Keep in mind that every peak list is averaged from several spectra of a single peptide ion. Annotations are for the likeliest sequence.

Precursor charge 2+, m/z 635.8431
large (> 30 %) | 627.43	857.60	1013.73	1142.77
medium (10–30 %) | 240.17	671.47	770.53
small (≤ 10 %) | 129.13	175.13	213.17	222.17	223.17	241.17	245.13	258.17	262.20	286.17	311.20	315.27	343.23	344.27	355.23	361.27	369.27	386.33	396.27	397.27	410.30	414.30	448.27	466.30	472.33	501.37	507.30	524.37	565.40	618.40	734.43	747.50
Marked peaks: 175.13 is y1, 240.17 is b2-H2O, 258.17 is b2, 262.20 is y2, 315.27 is b3, 361.27 is y3, 386.33 is a4, 396.27 is b4-H2O, 397.27 is b4-NH3, 414.30 is b4, 501.37 is b5, 524.37 is y4, 671.47 is y5, 747.50 is b7, 770.53 is y6, 857.60 is y7, 1013.73 is y9, 1142.77 is y10
Possible peptides:
  KEGVSVFYVSR, probability 99%
PTMs: none
Calculated mass: 1269.6717 Da
Backbone bonds with an ion: 10 of 10
Species: Rattus norvegicus
Residues the ladder does not order: none

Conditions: Origin (species): Rattus norvegicus. Frag. method: CID. Fragment m/z values are accurate only to about 0.5.